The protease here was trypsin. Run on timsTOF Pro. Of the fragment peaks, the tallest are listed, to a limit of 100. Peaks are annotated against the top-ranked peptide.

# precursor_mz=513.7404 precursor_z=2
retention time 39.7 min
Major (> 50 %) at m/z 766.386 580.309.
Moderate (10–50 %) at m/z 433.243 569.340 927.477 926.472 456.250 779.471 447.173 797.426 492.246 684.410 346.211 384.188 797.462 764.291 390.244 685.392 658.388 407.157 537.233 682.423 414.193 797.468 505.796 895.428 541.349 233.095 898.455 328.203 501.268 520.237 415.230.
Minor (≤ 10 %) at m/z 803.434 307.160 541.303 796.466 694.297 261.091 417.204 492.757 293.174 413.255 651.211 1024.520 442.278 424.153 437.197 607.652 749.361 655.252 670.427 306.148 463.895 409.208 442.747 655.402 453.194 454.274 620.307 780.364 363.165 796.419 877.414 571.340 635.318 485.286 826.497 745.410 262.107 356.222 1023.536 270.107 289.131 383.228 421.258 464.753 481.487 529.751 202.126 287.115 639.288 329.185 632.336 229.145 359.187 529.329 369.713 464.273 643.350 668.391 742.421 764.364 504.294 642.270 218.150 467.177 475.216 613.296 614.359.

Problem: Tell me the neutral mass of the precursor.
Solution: In daltons, 1025.466, from (m/z − 1.00728) × 2.

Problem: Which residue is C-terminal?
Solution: Lysine (K)

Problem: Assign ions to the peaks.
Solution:
* 218.150 = y2
* 233.095 = a2
* 261.091 = b2
* 329.185 = y3-NH3
* 346.211 = y3
* 363.165 = internal FSQ
* 415.230 = y4-H2O
* 433.243 = y4
* 447.173 = b3
* 580.309 = y5
* 749.361 = y6-NH3
* 766.386 = y6
* 877.414 = y7-H2O
* 895.428 = y7

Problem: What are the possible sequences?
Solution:
  MEWFSQAK (confidence 0.99)

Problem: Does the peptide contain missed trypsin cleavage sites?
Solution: None present.

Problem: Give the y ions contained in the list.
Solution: y2, y3, y4, y5, y6 and y7.

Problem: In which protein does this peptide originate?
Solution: alpha-L-fucosidase (FSA04_20805, A0A5C6KT56), residues 38 to 45 (shared; other genes: 6).